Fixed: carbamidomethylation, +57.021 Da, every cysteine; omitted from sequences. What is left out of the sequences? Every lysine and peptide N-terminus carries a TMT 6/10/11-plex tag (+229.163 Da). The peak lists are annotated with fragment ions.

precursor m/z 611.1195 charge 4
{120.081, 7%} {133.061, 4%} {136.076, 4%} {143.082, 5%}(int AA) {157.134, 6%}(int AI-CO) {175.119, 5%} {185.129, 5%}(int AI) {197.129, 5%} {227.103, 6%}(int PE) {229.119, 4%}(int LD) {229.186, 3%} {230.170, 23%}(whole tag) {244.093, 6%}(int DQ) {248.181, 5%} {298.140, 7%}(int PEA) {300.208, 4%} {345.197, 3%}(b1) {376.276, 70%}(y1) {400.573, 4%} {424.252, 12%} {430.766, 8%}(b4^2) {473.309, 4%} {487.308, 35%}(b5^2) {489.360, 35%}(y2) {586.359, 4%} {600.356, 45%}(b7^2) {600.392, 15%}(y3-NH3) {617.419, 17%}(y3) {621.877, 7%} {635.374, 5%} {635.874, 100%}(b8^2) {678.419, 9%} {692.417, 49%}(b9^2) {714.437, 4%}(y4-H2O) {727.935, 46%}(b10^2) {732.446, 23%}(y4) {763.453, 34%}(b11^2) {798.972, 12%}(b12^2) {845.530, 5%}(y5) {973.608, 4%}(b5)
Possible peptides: {"DASKLPEAIAAALDQLK": "99%"}
PTMs: only the fixed ones; Molecular formula: C101[13C]12H192N23[15N]3O32; Calculated mass: 2440.4510 Da; Error: -0.8 ppm; Matched intensity: 87%; Backbone bonds with an ion: 13 of 16; Precursor neutral mass: 2440.449 Da; Residues whose order the peaks leave open: A2-K4, P6-E7

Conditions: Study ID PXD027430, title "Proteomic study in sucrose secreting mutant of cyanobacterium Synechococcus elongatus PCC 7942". The sample analysed here came from Synechococcus elongatus PCC 7942 = FACHB-805. Recorded for this sample: strain: PCC 7942. Protease used: trypsin. The spectra were recorded on Q Exactive HF.